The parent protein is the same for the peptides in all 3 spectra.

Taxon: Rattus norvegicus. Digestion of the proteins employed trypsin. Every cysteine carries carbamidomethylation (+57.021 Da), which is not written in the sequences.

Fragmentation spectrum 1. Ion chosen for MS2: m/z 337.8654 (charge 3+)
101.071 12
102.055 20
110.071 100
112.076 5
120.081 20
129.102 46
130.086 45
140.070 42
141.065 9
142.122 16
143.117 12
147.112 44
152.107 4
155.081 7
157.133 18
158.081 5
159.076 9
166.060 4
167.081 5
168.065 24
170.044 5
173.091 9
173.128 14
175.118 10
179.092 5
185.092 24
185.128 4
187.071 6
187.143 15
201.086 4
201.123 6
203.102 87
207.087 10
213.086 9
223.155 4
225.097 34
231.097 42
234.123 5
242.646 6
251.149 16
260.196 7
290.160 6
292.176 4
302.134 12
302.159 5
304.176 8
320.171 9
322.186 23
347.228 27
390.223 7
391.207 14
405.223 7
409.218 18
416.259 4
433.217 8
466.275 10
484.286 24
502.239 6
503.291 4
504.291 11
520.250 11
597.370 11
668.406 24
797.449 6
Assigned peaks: 147.112 [y1], 260.196 [y2], 347.228 [y3], 484.286 [y4], 242.646 [y4++], 597.370 [y5], 668.406 [y6], 797.449 [y7], 129.102 [y1-H2O], 130.086 [y1-NH3], 466.275 [y4-H2O], 390.223 [y7-H2O++], 187.143 [a2], 302.134 [internal TEA], 322.186 [internal ALH], 409.218 [internal ALHS], 102.055 [imm E], 110.071 [imm H]
Best hit: ITEALHSIK (confidence 99%)

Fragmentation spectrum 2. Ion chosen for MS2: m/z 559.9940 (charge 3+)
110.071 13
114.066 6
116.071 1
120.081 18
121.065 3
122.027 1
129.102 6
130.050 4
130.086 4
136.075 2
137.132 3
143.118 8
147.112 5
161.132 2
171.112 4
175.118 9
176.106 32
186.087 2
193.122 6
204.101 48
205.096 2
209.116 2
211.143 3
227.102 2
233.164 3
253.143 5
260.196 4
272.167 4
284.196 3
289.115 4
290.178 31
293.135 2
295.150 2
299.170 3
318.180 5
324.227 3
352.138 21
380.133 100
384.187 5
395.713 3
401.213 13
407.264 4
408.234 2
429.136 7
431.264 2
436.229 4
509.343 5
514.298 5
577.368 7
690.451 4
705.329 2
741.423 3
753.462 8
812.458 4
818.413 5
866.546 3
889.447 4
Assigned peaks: 147.112 [y1], 260.196 [y2], 407.264 [y3], 577.368 [y5], 690.451 [y6], 171.112 [b2], 299.170 [b3], 436.229 [b4], 705.329 [b7], 818.413 [b8], 889.447 [b9], 129.102 [y1-H2O], 130.086 [y1-NH3], 143.118 [a2], 408.234 [a4], 110.071 [imm H], 120.081 [imm F]
Best hit: AVQHPDGLAVLGIFLK (confidence 99%)

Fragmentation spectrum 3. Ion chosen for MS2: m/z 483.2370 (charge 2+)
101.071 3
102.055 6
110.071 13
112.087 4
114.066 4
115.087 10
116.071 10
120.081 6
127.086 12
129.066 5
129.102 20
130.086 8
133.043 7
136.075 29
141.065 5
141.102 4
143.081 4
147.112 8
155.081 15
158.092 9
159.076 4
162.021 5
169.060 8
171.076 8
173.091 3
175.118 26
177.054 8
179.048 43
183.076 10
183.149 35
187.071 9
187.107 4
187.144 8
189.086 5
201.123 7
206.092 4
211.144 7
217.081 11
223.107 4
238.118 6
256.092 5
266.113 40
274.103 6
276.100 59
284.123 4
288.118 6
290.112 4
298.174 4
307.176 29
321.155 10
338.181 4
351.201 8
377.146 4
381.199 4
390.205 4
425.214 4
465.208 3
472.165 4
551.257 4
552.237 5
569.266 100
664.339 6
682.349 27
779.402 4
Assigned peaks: 175.118 [y1], 338.181 [y2], 425.214 [y3], 569.266 [y5], 682.349 [y6], 779.402 [y7], 390.205 [y7++], 187.071 [b2], 284.123 [b3], 158.092 [y1-NH3], 321.155 [y2-NH3], 465.208 [y4-NH3], 551.257 [y5-H2O], 552.237 [y5-NH3], 664.339 [y6-H2O], 381.199 [y7-H2O++], 169.060 [b2-H2O], 266.113 [b3-H2O], 102.055 [a1], 159.076 [a2], 127.086 [internal GP-CO], 155.081 [internal GP], 183.149 [internal PL-CO], 201.123 [internal LS], 211.144 [internal PL], 298.174 [internal PLS], 112.087 [imm R-NH3], 136.075 [imm Y]
Best hit: EGPLSGSYR (confidence 99%)

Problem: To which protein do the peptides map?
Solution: Carbonic anhydrase 2 (Ca2, P27139).

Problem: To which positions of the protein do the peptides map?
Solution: EGPLSGSYR (81-89), AVQHPDGLAVLGIFLK (133-148), ITEALHSIK (159-167).

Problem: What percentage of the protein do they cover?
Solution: Out of 260 residues, 34; that is 13%.